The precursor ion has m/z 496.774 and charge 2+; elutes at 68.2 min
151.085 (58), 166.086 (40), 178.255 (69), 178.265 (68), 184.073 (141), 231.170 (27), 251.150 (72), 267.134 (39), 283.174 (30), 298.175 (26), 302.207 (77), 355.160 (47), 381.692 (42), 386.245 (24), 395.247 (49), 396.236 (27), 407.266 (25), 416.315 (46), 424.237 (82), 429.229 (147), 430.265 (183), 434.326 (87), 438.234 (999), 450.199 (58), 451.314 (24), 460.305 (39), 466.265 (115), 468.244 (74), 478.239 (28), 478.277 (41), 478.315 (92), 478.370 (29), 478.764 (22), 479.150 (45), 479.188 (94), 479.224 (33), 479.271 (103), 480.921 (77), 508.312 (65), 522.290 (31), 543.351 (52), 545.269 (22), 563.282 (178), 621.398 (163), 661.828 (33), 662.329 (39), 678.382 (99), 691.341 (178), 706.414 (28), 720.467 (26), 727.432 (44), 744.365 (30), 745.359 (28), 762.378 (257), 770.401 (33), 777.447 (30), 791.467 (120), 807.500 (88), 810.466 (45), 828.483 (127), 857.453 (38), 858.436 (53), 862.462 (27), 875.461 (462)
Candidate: NTAYIQAIV (0.99)
PTMs: none
Calculated monoisotopic mass: 991.5338 Da
Explained intensity: 30%
Observed mass: 991.533 Da
Fragment assignments: 231.170 y2; 302.207 y3; 430.265 y4; 543.351 y5; 706.414 y6; 777.447 y7; 450.199 b4; 563.282 b5; 691.341 b6; 762.378 b7; 875.461 b8; 545.269 b5-H2O; 744.365 b7-H2O; 857.453 b8-H2O; 858.436 b8-NH3
Likely interfering peptide: GESVLKLTF, charge 2, m/z 497.28; its peaks: 166.086 y1; 267.134 y2; 508.312 y4; 621.398 y5; 720.467 y6; 727.432 b7; 807.500 y7; 828.483 b8

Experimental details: The sample analysed here came from Homo sapiens. The sample: material: brain tumor tissue; clinical group: medulloblastoma; extract: HLA class I immunoprecipitation (W6/32). The experiment did not involve protease digestion of the sample. For these measurements the instrument was Orbitrap Fusion Lumos and fragmentation was done by CID.